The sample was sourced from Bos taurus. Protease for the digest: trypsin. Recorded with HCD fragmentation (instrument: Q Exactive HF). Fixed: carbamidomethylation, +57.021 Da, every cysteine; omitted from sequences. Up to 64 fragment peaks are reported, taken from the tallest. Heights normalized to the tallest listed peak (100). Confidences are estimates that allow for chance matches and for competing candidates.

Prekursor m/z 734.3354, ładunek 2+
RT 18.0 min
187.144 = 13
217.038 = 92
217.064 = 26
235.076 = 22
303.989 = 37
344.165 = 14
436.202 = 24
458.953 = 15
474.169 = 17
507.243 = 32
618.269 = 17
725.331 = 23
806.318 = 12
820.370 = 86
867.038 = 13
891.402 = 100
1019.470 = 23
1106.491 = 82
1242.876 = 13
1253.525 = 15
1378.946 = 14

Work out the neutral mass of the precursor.
1466.656 Da, from (m/z − 1.00728) × 2.

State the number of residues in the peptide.
Its length is 14 residues.

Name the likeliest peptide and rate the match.
LTM[+15.9949]SQASPEASSDK (prob. 0.99)

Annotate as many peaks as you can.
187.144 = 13 a2
217.038 = 92 unassigned
217.064 = 26 internal M[+15.9949]S-H2O
235.076 = 22 internal M[+15.9949]S
303.989 = 37 unassigned
344.165 = 14 b3-H2O
436.202 = 24 y4
458.953 = 15 unassigned
474.169 = 17 unassigned
507.243 = 32 y5
618.269 = 17 y6-H2O
725.331 = 23 precursor-H2O^2
806.318 = 12 unassigned
820.370 = 86 y8
867.038 = 13 unassigned
891.402 = 100 y9
1019.470 = 23 y10
1106.491 = 82 y11
1242.876 = 13 unassigned
1253.525 = 15 y12
1378.946 = 14 unassigned